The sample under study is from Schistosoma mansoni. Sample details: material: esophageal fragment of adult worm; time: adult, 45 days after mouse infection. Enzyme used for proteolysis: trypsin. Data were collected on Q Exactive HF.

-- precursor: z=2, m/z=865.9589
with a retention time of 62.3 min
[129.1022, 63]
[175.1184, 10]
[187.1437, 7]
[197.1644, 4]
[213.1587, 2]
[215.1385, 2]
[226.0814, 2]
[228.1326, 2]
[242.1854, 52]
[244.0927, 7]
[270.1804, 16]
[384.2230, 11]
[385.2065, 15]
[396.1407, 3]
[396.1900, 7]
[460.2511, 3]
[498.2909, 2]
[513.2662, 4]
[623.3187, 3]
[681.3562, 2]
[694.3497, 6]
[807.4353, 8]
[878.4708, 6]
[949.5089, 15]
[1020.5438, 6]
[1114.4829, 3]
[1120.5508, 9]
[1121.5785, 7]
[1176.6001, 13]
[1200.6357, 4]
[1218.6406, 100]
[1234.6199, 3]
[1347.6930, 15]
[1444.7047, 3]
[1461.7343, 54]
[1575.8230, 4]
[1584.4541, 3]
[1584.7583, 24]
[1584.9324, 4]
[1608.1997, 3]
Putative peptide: [+57.0215]-VINEPTAAALAYGLDR
Conf.: low
Alternatives: nothing close
Measured neutral mass: 1729.903 Da
Peak labels:
[129.1022, 63] a(1)
[175.1184, 10] y(1)
[187.1437, 7] n/a
[197.1644, 4] n/a
[213.1587, 2] n/a
[215.1385, 2] n/a
[226.0814, 2] internal-NE-H2O
[228.1326, 2] internal-IN
[242.1854, 52] a(2)
[244.0927, 7] internal-NE
[270.1804, 16] b(2)
[384.2230, 11] b(3)
[385.2065, 15] n/a
[396.1407, 3] n/a
[396.1900, 7] n/a
[460.2511, 3] y(4)
[498.2909, 2] n/a
[513.2662, 4] b(4)
[623.3187, 3] y(5)
[681.3562, 2] n/a
[694.3497, 6] y(6)
[807.4353, 8] y(7)
[878.4708, 6] y(8)
[949.5089, 15] y(9)
[1020.5438, 6] y(10)
[1114.4829, 3] n/a
[1120.5508, 9] n/a
[1121.5785, 7] n/a
[1176.6001, 13] n/a
[1200.6357, 4] y(12)-H2O
[1218.6406, 100] y(12)
[1234.6199, 3] n/a
[1347.6930, 15] y(13)
[1444.7047, 3] y(14)-NH3
[1461.7343, 54] y(14)
[1575.8230, 4] n/a
[1584.4541, 3] n/a
[1584.7583, 24] n/a
[1584.9324, 4] n/a
[1608.1997, 3] n/a